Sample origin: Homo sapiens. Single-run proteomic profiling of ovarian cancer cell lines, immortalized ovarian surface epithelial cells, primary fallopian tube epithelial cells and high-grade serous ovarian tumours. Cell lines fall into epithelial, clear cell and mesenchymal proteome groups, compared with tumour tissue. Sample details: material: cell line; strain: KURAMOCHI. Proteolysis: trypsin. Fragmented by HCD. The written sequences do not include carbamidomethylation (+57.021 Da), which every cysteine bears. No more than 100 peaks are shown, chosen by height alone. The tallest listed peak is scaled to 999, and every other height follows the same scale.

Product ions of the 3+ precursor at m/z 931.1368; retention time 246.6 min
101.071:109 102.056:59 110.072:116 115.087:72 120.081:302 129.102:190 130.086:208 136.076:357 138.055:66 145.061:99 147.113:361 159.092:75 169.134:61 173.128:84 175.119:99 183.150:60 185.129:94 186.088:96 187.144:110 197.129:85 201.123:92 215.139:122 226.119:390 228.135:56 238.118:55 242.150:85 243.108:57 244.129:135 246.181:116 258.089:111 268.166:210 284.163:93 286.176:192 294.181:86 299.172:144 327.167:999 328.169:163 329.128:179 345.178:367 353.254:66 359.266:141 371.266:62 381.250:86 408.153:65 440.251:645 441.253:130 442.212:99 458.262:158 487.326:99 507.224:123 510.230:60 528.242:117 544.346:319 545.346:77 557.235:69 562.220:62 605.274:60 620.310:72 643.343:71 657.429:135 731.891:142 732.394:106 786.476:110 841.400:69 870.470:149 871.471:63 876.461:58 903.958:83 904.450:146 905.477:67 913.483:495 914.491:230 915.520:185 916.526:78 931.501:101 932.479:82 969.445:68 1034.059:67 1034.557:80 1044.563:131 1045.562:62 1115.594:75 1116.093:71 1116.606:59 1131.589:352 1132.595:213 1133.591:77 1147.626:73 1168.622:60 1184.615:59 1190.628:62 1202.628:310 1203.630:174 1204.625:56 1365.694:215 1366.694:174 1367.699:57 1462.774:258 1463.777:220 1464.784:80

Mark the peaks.
147.113	y1
246.181	y2
359.266	y3
487.326	y4
544.346	y5
657.429	y6
786.476	y7
915.520	y8
1044.563	y9
1131.589	y10
1202.628	y11
1365.694	y12
903.958	y16^2+
145.061	b1
244.129	b2
345.178	b3
458.262	b4
643.343	b6
870.470	b8
129.102	y1-H2O
130.086	y1-NH3
1184.615	y11-H2O
226.119	b2-H2O
327.167	b3-H2O
440.251	b4-H2O
173.128	internal VT-CO
185.129	internal AL
186.088	internal QG
187.144	internal TL-CO
197.129	internal TL-H2O
201.123	internal VT
215.139	internal TL
228.135	internal NL
242.150	internal LQ
258.089	internal PC
299.172	internal LQG
329.128	internal PCA
442.212	internal PCAL
605.274	internal PCALY
101.071	immonium Q
102.056	immonium E
136.076	immonium Y
328.169	b3-H2O isotope
441.253	b4-H2O isotope
545.346	y5 isotope
871.471	b8 isotope
916.526	y8 isotope
1045.562	y9 isotope
1132.595	y10 isotope
1133.591	y10 2nd isotope
1203.630	y11 isotope
1204.625	y11 2nd isotope
1366.694	y12 isotope
1367.699	y12 2nd isotope

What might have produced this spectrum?
(+43.01)-TVTLQGNLDPCALYASEEEIGQLVK
Reliability: very high
Not ruled out: none found

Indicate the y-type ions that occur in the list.
y1, y2, y3, y4, y5, y6, y7, y8, y9, y10, y11, y12 and y16.

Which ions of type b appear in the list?
b1, b2, b3, b4, b6 and b8.